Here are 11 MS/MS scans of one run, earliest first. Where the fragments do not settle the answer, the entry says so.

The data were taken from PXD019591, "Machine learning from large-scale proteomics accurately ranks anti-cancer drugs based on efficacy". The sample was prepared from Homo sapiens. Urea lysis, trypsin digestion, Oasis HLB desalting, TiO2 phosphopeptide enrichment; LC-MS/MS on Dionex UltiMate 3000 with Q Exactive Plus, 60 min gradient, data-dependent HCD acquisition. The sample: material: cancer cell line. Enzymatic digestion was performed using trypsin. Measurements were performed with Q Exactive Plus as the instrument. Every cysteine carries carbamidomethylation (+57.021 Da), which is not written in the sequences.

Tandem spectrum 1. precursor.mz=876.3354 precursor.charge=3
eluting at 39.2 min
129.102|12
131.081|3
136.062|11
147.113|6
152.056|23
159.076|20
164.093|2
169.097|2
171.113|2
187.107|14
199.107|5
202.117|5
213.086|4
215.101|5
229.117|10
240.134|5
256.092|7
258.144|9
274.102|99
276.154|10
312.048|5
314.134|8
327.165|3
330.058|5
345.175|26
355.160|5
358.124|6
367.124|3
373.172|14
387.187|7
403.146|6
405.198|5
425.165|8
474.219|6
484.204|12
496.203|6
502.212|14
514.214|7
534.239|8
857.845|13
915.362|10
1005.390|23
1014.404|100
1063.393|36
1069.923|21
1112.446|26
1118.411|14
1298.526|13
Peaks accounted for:
147.113,y1 +K
276.154,y2 +E
405.198,y3 +E
534.239,y4 +E
1063.393,y17(2+)
159.076,b2 +TG
274.102,b3 +D
373.172,b4 +V
502.212,b5 +E
129.102,y1-H2O
258.144,y2-H2O
387.187,y3-H2O
1112.446,y9-H3PO4
1298.526,y10-H3PO4
857.845,y14-H3PO4(2+)
915.362,y15-H3PO4(2+)
1014.404,y17-H3PO4(2+)
256.092,b3-H2O
355.160,b4-H2O
484.204,b5-H2O
131.081,a2
345.175,a4
474.219,a5
171.113,int(PT-CO)
187.107,int(DV-CO)
199.107,int(PT)
215.101,int(DV)
229.117,int(VE)
314.134,int(PTD)
403.146,int(DAES)
514.214,int(PTDAE)
Best hit: TGDVEPTDAESEWHS[+79.9663]ENEEEEK [high, 98%]
Matched intensity: 78% | Bonds covered: 8 of 21 | Protein match: Nucleosome assembly protein 1-like 4 (NAP1L4, Q99733)

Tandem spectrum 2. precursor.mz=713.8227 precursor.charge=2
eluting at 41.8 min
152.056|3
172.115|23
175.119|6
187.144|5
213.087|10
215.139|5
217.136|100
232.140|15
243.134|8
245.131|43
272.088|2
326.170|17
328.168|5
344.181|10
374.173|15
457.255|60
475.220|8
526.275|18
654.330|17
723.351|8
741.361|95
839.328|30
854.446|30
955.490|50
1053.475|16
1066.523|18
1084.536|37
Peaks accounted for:
175.119,y1 +R
232.140,y2 +G
457.255,y4 +PQ
1053.475,y9
245.131,b2 +ML
374.173,b3 +E
475.220,b4 +T
526.275,y5-H3PO4
654.330,y6-H3PO4
741.361,y7-H3PO4
854.446,y8-H3PO4
955.490,y9-H3PO4
1084.536,y10-H3PO4
217.136,a2
187.144,int(TL-CO)
215.139,int(TL)
243.134,int(LE)
326.170,int(LET-H2O)
344.181,int(LET)
Best hit: MLETLSQS[+79.9663]PQGR [high, 98%]
Matched intensity: 85% | Bonds covered: 6 of 11 | Protein match: Poly(rC)-binding protein 1 (PCBP1, Q15365)

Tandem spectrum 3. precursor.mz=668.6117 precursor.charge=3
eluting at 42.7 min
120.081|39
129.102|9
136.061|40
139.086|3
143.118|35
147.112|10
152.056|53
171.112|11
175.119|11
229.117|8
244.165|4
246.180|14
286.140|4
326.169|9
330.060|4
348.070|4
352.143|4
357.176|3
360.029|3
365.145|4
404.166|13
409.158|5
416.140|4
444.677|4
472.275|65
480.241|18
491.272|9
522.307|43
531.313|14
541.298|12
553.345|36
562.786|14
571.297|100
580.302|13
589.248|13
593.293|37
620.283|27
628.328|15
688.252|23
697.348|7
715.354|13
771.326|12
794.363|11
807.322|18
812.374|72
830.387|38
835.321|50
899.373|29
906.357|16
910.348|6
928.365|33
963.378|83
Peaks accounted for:
147.112,y1 +K
246.180,y2 +V
472.275,y4 +PE
928.365,y8
416.140,b3 +M[+15.9949]MH
688.252,b7
835.321,b8 +F
906.357,b9 +A
963.378,b10 +G
129.102,y1-H2O
541.298,y5-H3PO4
628.328,y6-H3PO4
715.354,y7-H3PO4
830.387,y8-H3PO4
910.348,y8-H2O
352.143,b3-CH4SO
771.326,b8-CH4SO
409.158,b8-H2O(2+)
444.677,b9-H2O(2+)
807.322,a8
286.140,int(GID)
326.169,int(PEV)
357.176,int(AGID)
120.081,immonium F
Best hit: M[+15.9949]MHGGTGFAGIDSSS[+79.9663]PEVK [fairly high, 95%]
Matched intensity: 43% | Bonds covered: 9 of 18 | Protein match: Poly(rC)-binding protein 1 (PCBP1, Q15365)

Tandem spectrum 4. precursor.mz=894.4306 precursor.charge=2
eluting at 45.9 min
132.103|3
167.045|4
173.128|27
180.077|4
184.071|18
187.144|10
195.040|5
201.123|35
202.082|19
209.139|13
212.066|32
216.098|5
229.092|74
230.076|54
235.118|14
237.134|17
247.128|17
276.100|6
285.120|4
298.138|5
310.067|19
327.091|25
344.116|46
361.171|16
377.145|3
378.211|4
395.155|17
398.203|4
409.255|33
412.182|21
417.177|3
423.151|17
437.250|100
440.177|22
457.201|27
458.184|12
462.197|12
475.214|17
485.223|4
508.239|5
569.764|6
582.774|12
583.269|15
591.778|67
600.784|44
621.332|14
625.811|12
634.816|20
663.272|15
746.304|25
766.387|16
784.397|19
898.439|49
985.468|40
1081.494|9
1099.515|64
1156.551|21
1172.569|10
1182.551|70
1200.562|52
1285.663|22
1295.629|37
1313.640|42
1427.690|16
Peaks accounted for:
132.103,y1 +I
247.128,y2 +D
361.171,y3 +N
475.214,y4 +N
201.123,b2 +SI
437.250,b4 +VH
621.332,b6 +PS
784.397,b7 +Y
898.439,b8 +N
985.468,b9 +S
1099.515,b10 +N
1200.562,b11 +T
600.784,b11(2+)
1313.640,b12 +L
1427.690,b13 +N
457.201,y4-H2O
458.184,y4-NH3
766.387,b7-H2O
1081.494,b10-H2O
1182.551,b11-H2O
591.778,b11-H2O(2+)
1295.629,b12-H2O
173.128,a2
409.255,a4
1172.569,a11
184.071,int(NS-H2O)
202.082,int(NS)
209.139,int(VH-CO)
216.098,int(NT)
229.092,int(NN)
230.076,int(ND)
235.118,int(HP)
237.134,int(VH)
462.197,int(PSYN)
663.272,int(PSYNSN)
Best hit: SIVHPSYNSNTLNNDI [high, 99%]
Matched intensity: 73% | Bonds covered: 12 of 15 | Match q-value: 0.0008 | Protein match: Serine protease 1 (PRSS1, P00760)

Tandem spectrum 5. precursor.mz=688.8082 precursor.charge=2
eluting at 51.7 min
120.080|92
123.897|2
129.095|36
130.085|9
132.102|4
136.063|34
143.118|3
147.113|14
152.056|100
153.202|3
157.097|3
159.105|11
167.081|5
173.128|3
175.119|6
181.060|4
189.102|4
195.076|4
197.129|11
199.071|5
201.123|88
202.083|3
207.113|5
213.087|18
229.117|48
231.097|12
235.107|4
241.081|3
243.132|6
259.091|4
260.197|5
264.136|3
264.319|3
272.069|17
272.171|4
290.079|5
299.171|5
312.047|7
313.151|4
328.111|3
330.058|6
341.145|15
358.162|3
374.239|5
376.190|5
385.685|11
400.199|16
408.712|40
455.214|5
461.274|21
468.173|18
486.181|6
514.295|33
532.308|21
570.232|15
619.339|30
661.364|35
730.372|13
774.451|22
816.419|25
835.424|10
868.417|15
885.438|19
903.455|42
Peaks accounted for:
147.113,y1 +K
260.197,y2 +L
374.239,y3 +N
461.274,y4 +S
532.308,y5 +A
619.339,y6 +S
229.117,b2 +DL
376.190,b3 +F
130.085,y1-NH3
514.295,y5-H2O
730.372,y7-NH3
816.419,y8-H3PO4
408.712,y8-H3PO4(2+)
903.455,y9-H3PO4
201.123,a2
202.083,int(SN)
207.113,int(FS-CO)
235.107,int(FS)
120.080,immonium F
Best hit: DLFSS[+79.9663]QSASNLK [fairly high, 95%]; alternatively DLFS[+79.9663]SQSASNLK [very low, 5%]
These differ only in where the modification sits.
Matched intensity: 49% | Bonds covered: 8 of 11 | Protein match: WASH complex subunit 2C (WASHC2C, Q9Y4E1)

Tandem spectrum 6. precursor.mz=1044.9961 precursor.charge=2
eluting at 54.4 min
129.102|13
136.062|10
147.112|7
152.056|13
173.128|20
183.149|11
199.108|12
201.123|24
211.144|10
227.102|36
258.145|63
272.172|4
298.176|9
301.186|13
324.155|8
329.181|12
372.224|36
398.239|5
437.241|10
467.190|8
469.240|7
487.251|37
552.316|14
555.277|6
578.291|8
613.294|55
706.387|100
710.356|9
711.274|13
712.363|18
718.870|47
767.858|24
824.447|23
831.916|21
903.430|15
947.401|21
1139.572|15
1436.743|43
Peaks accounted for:
147.112,y1 +K
487.251,y4 +PQD
711.274,y6 +GS[+79.9663]
767.858,y14(2+)
201.123,b2 +SL
258.145,b3 +G
329.181,b4 +A
555.277,b6 +PE
129.102,y1-H2O
469.240,y4-H2O
613.294,y6-H3PO4
712.363,y7-H3PO4
1139.572,y11-H3PO4
1436.743,y14-H3PO4
718.870,y14-H3PO4(2+)
831.916,y16-H3PO4(2+)
173.128,a2
301.186,a4
183.149,int(PL-CO)
199.108,int(PE-CO)
211.144,int(PL)
227.102,int(PE)
298.176,int(PLS)
324.155,int(PEP)
398.239,int(QLVG)
437.241,int(PEPL)
Best hit: SLGAPEPLSGEQLVGS[+79.9663]PQDK [fairly high, 90%]
Matched intensity: 67% | Bonds covered: 7 of 19 | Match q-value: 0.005 | Protein match: DNA excision repair protein ERCC-6-like (ERCC6L, Q2NKX8)

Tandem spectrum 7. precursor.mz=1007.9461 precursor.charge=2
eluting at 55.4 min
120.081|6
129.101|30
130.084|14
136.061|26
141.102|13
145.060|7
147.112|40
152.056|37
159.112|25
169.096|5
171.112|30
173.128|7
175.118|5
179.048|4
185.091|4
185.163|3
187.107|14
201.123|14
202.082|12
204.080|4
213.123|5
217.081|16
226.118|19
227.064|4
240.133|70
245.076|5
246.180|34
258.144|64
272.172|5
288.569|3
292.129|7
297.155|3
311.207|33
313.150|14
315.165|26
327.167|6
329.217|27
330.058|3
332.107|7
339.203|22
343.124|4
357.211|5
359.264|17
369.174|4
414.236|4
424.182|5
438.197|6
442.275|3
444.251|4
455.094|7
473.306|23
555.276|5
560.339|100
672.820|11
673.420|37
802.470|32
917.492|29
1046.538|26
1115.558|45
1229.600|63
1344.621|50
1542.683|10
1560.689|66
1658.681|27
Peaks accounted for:
147.112,y1 +K
246.180,y2 +V
359.264,y3 +L
473.306,y4 +N
560.339,y5 +S
673.420,y6 +I
802.470,y7 +E
917.492,y8 +D
1046.538,y9 +E
1658.681,y14
171.112,b2 +IG
258.144,b3 +S
357.211,b4 +V
444.251,b5 +S
129.101,y1-H2O
130.084,y1-NH3
1115.558,y10-H3PO4
1229.600,y11-H3PO4
1344.621,y12-H3PO4
672.820,y12-H3PO4(2+)
1560.689,y14-H3PO4
240.133,b3-H2O
339.203,b4-H2O
555.276,b6-H2O
329.217,a4
145.060,int(GS)
159.112,int(SV-CO)
169.096,int(SV-H2O)
173.128,int(IS-CO)
187.107,int(SV)
201.123,int(IS)
202.082,int(SN)
217.081,int(SE)
227.064,int(ED-H2O)
245.076,int(ED)
297.155,int(ISN-H2O)
315.165,int(ISN)
332.107,int(SED)
414.236,int(SNLV)
Best hit: IGSVSEDNS[+79.9663]EDEISNLVK [high, 99%]
Matched intensity: 81% | Bonds covered: 13 of 17 | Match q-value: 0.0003 | Protein match: Acetyl-CoA carboxylase 1 (ACACA, Q13085)

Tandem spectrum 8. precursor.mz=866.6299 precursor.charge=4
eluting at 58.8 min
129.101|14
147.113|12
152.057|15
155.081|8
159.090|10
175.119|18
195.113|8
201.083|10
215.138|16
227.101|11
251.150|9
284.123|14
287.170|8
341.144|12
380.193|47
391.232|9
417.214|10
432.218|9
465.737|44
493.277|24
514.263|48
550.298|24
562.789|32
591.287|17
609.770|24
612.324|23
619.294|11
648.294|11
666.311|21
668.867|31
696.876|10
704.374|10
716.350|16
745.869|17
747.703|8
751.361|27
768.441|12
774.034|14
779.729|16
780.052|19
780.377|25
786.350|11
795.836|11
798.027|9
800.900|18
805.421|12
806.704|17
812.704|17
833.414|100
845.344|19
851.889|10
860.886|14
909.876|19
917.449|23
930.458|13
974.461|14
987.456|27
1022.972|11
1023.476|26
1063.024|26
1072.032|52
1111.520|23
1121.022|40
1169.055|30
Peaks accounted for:
175.119,y1 +R
432.218,y3 +QE
648.294,y5 +SE
845.344,y20(3+)
380.193,b3 +LEH
493.277,b4 +L
550.298,b5 +G
704.374,b7 +PG
833.414,b8 +E
417.214,b8(2+)
930.458,b9 +P
465.737,b9(2+)
514.263,b10(2+) +P
562.789,b11(2+) +P
612.324,b12(2+) +V
668.867,b13(2+) +L
215.138,a2
805.421,a8
284.123,int(PGE)
341.144,int(GPGE)
391.232,int(PPPV)
Best hit: LEHLGPGEPPPVLLLQDDRHS[+79.9663]TS[+79.9663]S[+79.9663]SEQER [very low, 20%]; alternatively LEHLGPGEPPPVLLLQDDRHS[+79.9663]T[+79.9663]SS[+79.9663]SEQER [very low, 15%]; alternatively LEHLGPGEPPPVLLLQDDRHST[+79.9663]S[+79.9663]S[+79.9663]SEQER [very low, 15%]; alternatively LEHLGPGEPPPVLLLQDDRHS[+79.9663]T[+79.9663]S[+79.9663]SSEQER [very low, 10%]; alternatively something unlisted [low, 40%]
These differ only in where the modification sits.

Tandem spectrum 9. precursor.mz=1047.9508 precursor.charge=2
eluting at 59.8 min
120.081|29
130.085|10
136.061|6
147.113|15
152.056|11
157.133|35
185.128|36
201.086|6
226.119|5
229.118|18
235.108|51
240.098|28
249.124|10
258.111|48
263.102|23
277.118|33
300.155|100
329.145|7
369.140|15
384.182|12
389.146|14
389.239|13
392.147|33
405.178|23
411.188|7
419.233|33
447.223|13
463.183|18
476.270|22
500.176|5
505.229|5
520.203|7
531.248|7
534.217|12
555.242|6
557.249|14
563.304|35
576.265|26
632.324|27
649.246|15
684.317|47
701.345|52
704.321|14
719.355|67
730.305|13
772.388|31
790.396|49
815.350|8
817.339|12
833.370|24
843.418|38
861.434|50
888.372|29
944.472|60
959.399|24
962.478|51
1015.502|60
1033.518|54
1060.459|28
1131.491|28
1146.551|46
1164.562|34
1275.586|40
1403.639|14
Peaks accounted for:
147.113,y1 +K
389.239,y3 +LE
476.270,y4 +S
563.304,y5 +S
730.305,y6 +S[+79.9663]
817.339,y7 +S
888.372,y8 +A
959.399,y9 +A
1060.459,y10 +T
1131.491,y11 +A
185.128,b2 +AL
300.155,b3 +D
447.223,b4 +F
576.265,b5 +E
704.321,b6 +Q
833.370,b7 +E
130.085,y1-NH3
632.324,y6-H3PO4
719.355,y7-H3PO4
790.396,y8-H3PO4
861.434,y9-H3PO4
962.478,y10-H3PO4
1033.518,y11-H3PO4
557.249,y11-H2O(2+)
1164.562,y12-H3PO4
815.350,b7-H2O
157.133,a2
229.118,int(LD)
235.108,int(DF-CO)
249.124,int(FE-CO)
263.102,int(DF)
277.118,int(FE)
389.146,int(QEM)
392.147,int(DFE)
405.178,int(FEQ)
505.229,int(LDFE)
520.203,int(DFEQ)
534.217,int(FEQE)
120.081,immonium F
Best hit: ALDFEQEMATAASS[+79.9663]SSLEK [fairly high, 90%]; alternatively ALDFEQEMATAASSS[+79.9663]SLEK [very low, 5%]
These differ only in where the modification sits.
Matched intensity: 64% | Bonds covered: 16 of 18 | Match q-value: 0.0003

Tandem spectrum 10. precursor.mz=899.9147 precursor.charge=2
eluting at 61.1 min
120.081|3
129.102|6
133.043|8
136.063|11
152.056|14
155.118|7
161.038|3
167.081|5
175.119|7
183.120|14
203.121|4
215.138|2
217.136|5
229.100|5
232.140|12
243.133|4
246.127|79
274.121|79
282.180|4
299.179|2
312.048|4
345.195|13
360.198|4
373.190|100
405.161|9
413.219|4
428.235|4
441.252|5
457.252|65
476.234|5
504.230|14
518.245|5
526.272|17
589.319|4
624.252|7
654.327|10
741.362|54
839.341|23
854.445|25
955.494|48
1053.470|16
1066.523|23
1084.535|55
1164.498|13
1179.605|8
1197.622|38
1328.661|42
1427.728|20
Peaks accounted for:
175.119,y1 +R
232.140,y2 +G
360.198,y3 +Q
457.252,y4 +P
624.252,y5 +S[+79.9663]
839.341,y7 +SQ
1053.470,y9 +TL
274.121,b2 +CL
373.190,b3 +V
504.230,b4 +M
526.272,y5-H3PO4
654.327,y6-H3PO4
741.362,y7-H3PO4
854.445,y8-H3PO4
955.494,y9-H3PO4
1084.535,y10-H3PO4
1164.498,y10-H2O
1197.622,y11-H3PO4
1328.661,y12-H3PO4
1427.728,y13-H3PO4
133.043,a1
246.127,a2
345.195,a3
476.234,a4
215.138,int(TL)
243.133,int(LE)
Best hit: CLVMLETLSQS[+79.9663]PQGR [high, 99%]
Matched intensity: 84% | Bonds covered: 10 of 14 | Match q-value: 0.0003 | Protein match: Poly(rC)-binding protein 1 (PCBP1, Q15365)

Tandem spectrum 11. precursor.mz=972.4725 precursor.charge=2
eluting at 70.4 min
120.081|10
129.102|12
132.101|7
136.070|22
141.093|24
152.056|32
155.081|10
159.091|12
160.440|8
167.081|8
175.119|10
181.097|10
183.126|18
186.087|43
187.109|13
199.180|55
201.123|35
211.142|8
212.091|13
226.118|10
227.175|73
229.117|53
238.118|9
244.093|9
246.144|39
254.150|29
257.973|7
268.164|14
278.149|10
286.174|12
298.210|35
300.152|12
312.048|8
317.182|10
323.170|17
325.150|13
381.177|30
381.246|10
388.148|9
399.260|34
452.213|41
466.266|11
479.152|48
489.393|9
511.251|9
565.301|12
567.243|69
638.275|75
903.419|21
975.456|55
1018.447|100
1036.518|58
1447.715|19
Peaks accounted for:
132.101,y1 +I
246.144,y2 +N
317.182,y3 +A
227.175,b2 +IL
298.210,b3 +A
399.260,b4 +T
1036.518,b10
229.117,y2-NH3
300.152,y3-NH3
1447.715,y14-H3PO4
381.246,b4-H2O
199.180,a2
268.164,int(LAT-H2O)
286.174,int(LAT)
323.170,int(PPQ)
452.213,int(PPQE)
479.152,int(PS[+79.9663]VD)
567.243,int(PPQED)
638.275,int(PPQEDA)
Best hit: ILATPPQEDAPS[+79.9663]VDIANI [fairly high, 90%]
Matched intensity: 52% | Bonds covered: 7 of 17 | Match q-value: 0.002 | Protein match: Transketolase (TKT, P29401)